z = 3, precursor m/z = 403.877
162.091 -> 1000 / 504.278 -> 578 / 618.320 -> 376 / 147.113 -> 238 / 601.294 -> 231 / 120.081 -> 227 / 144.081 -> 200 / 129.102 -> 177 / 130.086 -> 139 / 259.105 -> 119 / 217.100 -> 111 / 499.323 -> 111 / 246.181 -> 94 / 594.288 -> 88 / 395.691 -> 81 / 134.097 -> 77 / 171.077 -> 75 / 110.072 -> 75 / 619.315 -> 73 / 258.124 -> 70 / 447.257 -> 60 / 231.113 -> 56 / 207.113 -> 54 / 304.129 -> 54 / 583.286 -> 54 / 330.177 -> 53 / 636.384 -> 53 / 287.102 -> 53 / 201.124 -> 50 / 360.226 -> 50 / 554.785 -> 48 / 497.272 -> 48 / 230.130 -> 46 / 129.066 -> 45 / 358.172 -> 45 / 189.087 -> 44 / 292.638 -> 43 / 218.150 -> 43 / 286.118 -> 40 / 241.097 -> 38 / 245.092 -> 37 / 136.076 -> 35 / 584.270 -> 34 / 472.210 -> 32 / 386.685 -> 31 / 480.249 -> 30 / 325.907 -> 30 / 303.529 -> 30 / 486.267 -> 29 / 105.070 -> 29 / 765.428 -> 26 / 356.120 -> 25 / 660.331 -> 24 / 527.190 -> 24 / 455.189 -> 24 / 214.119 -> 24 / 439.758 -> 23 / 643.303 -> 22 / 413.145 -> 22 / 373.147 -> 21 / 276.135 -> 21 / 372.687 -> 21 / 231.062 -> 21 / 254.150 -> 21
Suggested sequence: TDDLEHPGVVK
Probability: 0.65
Not ruled out: TDDIEHPGVVK, 0.30
Mass alone cannot separate the I and L versions.
Fragment annotation (first sequence):
imm. H 110.072
y1-H2O 129.102
y1-NH3 130.086
y1 147.113
a2 189.087
y2 246.181
y8++ 439.758
y9++ 497.272
y5 499.323
y10++ 554.785
y6 636.384
y7 765.428

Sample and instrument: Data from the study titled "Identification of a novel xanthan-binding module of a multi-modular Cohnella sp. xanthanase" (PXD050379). Source organism: Cohnella sp. Sample conditions: strain: 56 VKM B-36720; genome: JAZDQE000000000; material: culture supernatant (secretome); extract: in-gel tryptic digest. Peptides were generated by digestion with trypsin. Fragmentation: HCD; instrument: Q Exactive HF.